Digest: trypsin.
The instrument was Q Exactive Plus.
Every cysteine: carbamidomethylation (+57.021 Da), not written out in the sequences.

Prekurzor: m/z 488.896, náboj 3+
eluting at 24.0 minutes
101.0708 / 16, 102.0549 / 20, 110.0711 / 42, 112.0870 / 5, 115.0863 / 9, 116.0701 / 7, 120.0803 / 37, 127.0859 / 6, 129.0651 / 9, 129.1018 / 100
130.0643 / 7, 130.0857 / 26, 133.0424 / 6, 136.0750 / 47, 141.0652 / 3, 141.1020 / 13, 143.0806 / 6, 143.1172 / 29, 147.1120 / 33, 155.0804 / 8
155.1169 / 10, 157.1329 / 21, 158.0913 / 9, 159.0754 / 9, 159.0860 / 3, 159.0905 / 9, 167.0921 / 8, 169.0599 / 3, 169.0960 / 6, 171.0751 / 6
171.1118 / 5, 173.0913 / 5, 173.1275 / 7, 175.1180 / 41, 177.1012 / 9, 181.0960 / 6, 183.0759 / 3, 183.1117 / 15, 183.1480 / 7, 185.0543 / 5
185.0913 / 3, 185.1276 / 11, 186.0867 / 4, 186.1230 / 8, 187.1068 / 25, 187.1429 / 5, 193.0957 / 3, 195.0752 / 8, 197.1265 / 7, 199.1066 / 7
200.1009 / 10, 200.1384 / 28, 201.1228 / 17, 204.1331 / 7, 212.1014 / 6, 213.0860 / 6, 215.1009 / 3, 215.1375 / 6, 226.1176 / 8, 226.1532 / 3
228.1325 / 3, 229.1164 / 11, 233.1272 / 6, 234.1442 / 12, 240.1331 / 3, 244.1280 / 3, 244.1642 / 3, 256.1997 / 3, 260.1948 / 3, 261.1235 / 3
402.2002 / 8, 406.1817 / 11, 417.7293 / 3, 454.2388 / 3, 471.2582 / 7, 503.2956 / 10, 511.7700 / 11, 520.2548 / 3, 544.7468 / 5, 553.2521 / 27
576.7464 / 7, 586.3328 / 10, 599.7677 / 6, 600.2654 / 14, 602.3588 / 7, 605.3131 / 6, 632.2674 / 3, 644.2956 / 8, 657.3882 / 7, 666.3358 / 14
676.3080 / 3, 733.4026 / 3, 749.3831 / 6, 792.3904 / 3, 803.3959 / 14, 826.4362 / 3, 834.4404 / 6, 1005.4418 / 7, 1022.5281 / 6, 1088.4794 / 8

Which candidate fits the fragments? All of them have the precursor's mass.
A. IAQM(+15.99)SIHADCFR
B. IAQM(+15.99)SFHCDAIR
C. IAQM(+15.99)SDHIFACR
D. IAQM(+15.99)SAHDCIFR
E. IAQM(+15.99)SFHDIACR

Option C, IAQM(+15.99)SDHIFACR. Count of matched b and y ions: 5 for A, 5 for B, 8 for C, 5 for D and 6 for E.

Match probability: 99%
Fragment ions: 110.0711: Imm-H; 175.1180: y1; 120.0803: Imm-F; 553.2521: y4; 157.1329: a2; 101.0708: Imm-Q; 666.3358: y5; 803.3959: y6; 406.1817: y3; 185.1276: b2; 158.0913: y1-NH3; 402.2002: y6(2+); 576.7464: y9(2+); 133.0424: Imm-C(cam); 112.0870: Imm-R-NH3; 544.7468: y9-CH4SO(2+); 632.2674: y10-NH3(2+)